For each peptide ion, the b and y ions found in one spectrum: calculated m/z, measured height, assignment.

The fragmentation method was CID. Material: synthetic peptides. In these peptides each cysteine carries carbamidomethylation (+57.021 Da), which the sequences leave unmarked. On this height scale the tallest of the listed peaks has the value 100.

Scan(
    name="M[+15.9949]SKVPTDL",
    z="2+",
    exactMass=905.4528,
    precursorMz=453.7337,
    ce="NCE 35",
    data=[
    (235.075, 2, "b2"),
    (247.129, 7, "y2"),
    (363.170, 2, "b3"),
    (388.186, 18, "b7^2"),
    (445.229, 100, "y4"),
    (462.238, 10, "b4"),
    (544.298, 3, "y5"),
    (660.339, 9, "b6"),
    (672.393, 3, "y6"),
    (759.425, 1, "y7"),
    (775.365, 8, "b7")
]
)

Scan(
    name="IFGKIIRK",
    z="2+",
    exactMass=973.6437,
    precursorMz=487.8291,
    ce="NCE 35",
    data=[
    (147.113, 2, "y1"),
    (261.160, 16, "b2"),
    (303.214, 7, "y2"),
    (318.181, 5, "b3"),
    (329.242, 4, "y5^2"),
    (357.753, 56, "y6^2"),
    (414.776, 19, "b7^2"),
    (416.298, 24, "y3"),
    (431.287, 100, "y7^2"),
    (446.276, 9, "b4"),
    (529.382, 52, "y4"),
    (559.360, 11, "b5"),
    (657.477, 10, "y5"),
    (672.444, 5, "b6"),
    (714.498, 89, "y6"),
    (828.545, 7, "b7"),
    (861.567, 5, "y7")
]
)

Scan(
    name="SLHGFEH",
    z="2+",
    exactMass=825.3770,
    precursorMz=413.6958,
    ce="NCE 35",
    data=[
    (156.077, 9, "y1"),
    (201.123, 3, "b2"),
    (313.638, 100, "y5^2"),
    (338.182, 11, "b3"),
    (370.180, 4, "y6^2"),
    (395.204, 2, "b4"),
    (432.188, 2, "y3"),
    (489.209, 26, "y4"),
    (626.268, 16, "y5"),
    (671.315, 9, "b6")
]
)

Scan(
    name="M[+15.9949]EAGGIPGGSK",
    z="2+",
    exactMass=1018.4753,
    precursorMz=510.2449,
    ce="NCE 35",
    data=[
    (234.145, 1, "y2"),
    (277.085, 36, "b2"),
    (348.122, 54, "b3"),
    (405.144, 6, "b4"),
    (445.241, 100, "y5"),
    (462.165, 4, "b5"),
    (558.325, 9, "y6"),
    (575.249, 34, "b6"),
    (615.346, 18, "y7"),
    (672.302, 94, "b7"),
    (743.405, 78, "y9"),
    (872.447, 4, "y10"),
    (873.377, 2, "b10")
]
)

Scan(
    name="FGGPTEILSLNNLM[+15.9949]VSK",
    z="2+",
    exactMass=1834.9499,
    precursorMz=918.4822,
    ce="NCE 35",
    data=[
    (333.213, 7, "y3"),
    (359.171, 2, "b4"),
    (460.219, 2, "b5"),
    (480.249, 12, "y4"),
    (589.262, 13, "b6"),
    (593.333, 9, "y5"),
    (702.346, 20, "b7"),
    (707.376, 19, "y6"),
    (787.927, 16, "y14^2"),
    (815.430, 38, "b8"),
    (816.437, 12, "y15^2"),
    (821.419, 66, "y7"),
    (844.948, 2, "y16^2"),
    (902.462, 15, "b9"),
    (934.503, 26, "y8"),
    (1015.546, 21, "b10"),
    (1021.535, 100, "y9"),
    (1129.589, 7, "b11"),
    (1134.619, 76, "y10"),
    (1243.632, 7, "b12"),
    (1247.703, 36, "y11"),
    (1356.716, 8, "b13"),
    (1376.745, 6, "y12"),
    (1503.751, 7, "b14"),
    (1602.820, 14, "b15"),
    (1689.852, 4, "b16")
]
)

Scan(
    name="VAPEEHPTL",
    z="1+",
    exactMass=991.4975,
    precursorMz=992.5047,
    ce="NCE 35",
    data=[
    (330.202, 2, "y3"),
    (467.261, 5, "y4"),
    (526.251, 2, "b5"),
    (596.304, 7, "y5"),
    (663.310, 100, "b6"),
    (760.362, 7, "b7"),
    (822.399, 80, "y7"),
    (861.410, 10, "b8"),
    (893.436, 3, "y8")
]
)

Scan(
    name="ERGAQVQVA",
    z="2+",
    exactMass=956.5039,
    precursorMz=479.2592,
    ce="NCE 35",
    data=[
    (189.123, 8, "y2"),
    (317.182, 6, "y3"),
    (385.201, 15, "b7^2"),
    (414.210, 1, "b4"),
    (416.250, 3, "y4"),
    (434.735, 100, "b8^2"),
    (542.268, 3, "b5"),
    (641.337, 7, "b6"),
    (672.367, 2, "y7"),
    (769.395, 18, "b7")
]
)

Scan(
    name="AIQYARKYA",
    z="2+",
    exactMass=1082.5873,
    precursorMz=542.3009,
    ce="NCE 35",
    data=[
    (185.128, 12, "b2"),
    (253.118, 15, "y2"),
    (269.161, 2, "y4^2"),
    (313.187, 17, "b3"),
    (352.198, 2, "b6^2"),
    (381.213, 8, "y3"),
    (386.211, 12, "y6^2"),
    (416.245, 7, "b7^2"),
    (450.240, 70, "y7^2"),
    (476.250, 13, "b4"),
    (497.777, 100, "b8^2"),
    (506.782, 87, "y8^2"),
    (537.314, 5, "y4"),
    (547.287, 3, "b5"),
    (608.352, 37, "y5"),
    (703.389, 22, "b6"),
    (771.415, 85, "y6"),
    (831.484, 50, "b7"),
    (899.473, 58, "y7"),
    (994.547, 5, "b8")
]
)

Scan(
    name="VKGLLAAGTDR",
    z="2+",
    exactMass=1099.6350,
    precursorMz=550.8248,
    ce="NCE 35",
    data=[
    (175.119, 7, "y1"),
    (228.171, 12, "b2"),
    (285.192, 2, "b3"),
    (290.146, 1, "y2"),
    (327.221, 16, "b7^2"),
    (355.732, 2, "b8^2"),
    (391.194, 4, "y3"),
    (398.276, 6, "b4"),
    (437.243, 3, "y9^2"),
    (448.215, 26, "y4"),
    (501.291, 32, "y10^2"),
    (511.360, 28, "b5"),
    (519.252, 35, "y5"),
    (582.397, 18, "b6"),
    (590.289, 52, "y6"),
    (653.434, 18, "b7"),
    (703.373, 45, "y7"),
    (710.456, 2, "b8"),
    (811.504, 1, "b9"),
    (816.457, 7, "y8"),
    (873.479, 100, "y9"),
    (926.531, 20, "b10")
]
)

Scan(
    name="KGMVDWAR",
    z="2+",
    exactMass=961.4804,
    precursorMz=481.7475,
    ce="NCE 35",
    data=[
    (175.119, 5, "y1"),
    (186.124, 2, "b2"),
    (246.156, 3, "y2"),
    (317.164, 3, "b3"),
    (416.233, 6, "b4"),
    (417.700, 2, "y7^2"),
    (432.235, 61, "y3"),
    (531.260, 28, "b5"),
    (547.262, 24, "y4"),
    (646.331, 23, "y5"),
    (717.339, 2, "b6"),
    (777.371, 19, "y6"),
    (788.376, 5, "b7"),
    (834.393, 100, "y7")
]
)

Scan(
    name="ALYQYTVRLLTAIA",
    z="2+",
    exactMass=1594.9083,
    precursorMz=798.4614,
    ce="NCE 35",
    data=[
    (375.224, 5, "y4"),
    (554.811, 3, "b9^2"),
    (611.353, 5, "b10^2"),
    (661.877, 8, "b11^2"),
    (697.396, 55, "b12^2"),
    (740.361, 7, "b6"),
    (753.938, 100, "b13^2"),
    (757.493, 3, "y7"),
    (995.531, 3, "b8"),
    (1108.615, 5, "b9"),
    (1221.699, 20, "b10"),
    (1322.747, 5, "b11"),
    (1393.784, 7, "b12")
]
)

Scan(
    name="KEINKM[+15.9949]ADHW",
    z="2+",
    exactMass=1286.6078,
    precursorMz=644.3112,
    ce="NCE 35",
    data=[
    (342.156, 39, "y2"),
    (371.229, 8, "b3"),
    (457.183, 5, "y3"),
    (485.272, 5, "b4"),
    (515.742, 8, "y8^2"),
    (528.220, 24, "y4"),
    (542.266, 100, "b9^2"),
    (580.264, 34, "y9^2"),
    (613.367, 29, "b5"),
    (675.255, 11, "y5"),
    (760.402, 3, "b6"),
    (803.350, 8, "y6"),
    (831.439, 3, "b7"),
    (917.393, 13, "y7"),
    (946.466, 45, "b8"),
    (1030.477, 11, "y8"),
    (1083.525, 5, "b9"),
    (1159.520, 5, "y9")
]
)

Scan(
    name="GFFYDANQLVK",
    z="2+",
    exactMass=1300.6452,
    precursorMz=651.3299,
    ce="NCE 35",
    data=[
    (205.097, 4, "b2"),
    (246.181, 10, "y2"),
    (352.166, 34, "b3"),
    (359.265, 9, "y3"),
    (475.751, 2, "y8^2"),
    (487.324, 21, "y4"),
    (515.229, 14, "b4"),
    (549.285, 100, "y9^2"),
    (601.367, 21, "y5"),
    (622.819, 2, "y10^2"),
    (630.256, 16, "b5"),
    (672.404, 30, "y6"),
    (701.293, 13, "b6"),
    (787.431, 72, "y7"),
    (815.336, 4, "b7"),
    (943.394, 7, "b8"),
    (950.494, 82, "y8"),
    (1056.479, 17, "b9"),
    (1097.563, 21, "y9"),
    (1155.547, 64, "b10")
]
)

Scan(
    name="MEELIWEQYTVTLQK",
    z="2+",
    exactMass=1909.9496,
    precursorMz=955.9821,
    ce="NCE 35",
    data=[
    (275.171, 2, "y2"),
    (388.255, 10, "y3"),
    (390.133, 10, "b3"),
    (489.303, 54, "y4"),
    (490.774, 14, "y8^2"),
    (503.217, 20, "b4"),
    (588.372, 24, "y5"),
    (616.301, 26, "b5"),
    (689.419, 25, "y6"),
    (802.380, 18, "b6"),
    (825.940, 7, "y13^2"),
    (852.483, 21, "y7"),
    (931.423, 16, "b7"),
    (980.541, 25, "y8"),
    (1059.482, 9, "b8"),
    (1109.584, 45, "y9"),
    (1222.545, 13, "b9"),
    (1295.663, 100, "y10"),
    (1323.593, 7, "b10"),
    (1408.747, 16, "y11"),
    (1422.661, 17, "b11"),
    (1521.831, 3, "y12"),
    (1523.709, 6, "b12"),
    (1636.793, 1, "b13"),
    (1650.874, 1, "y13"),
    (1764.851, 2, "b14")
]
)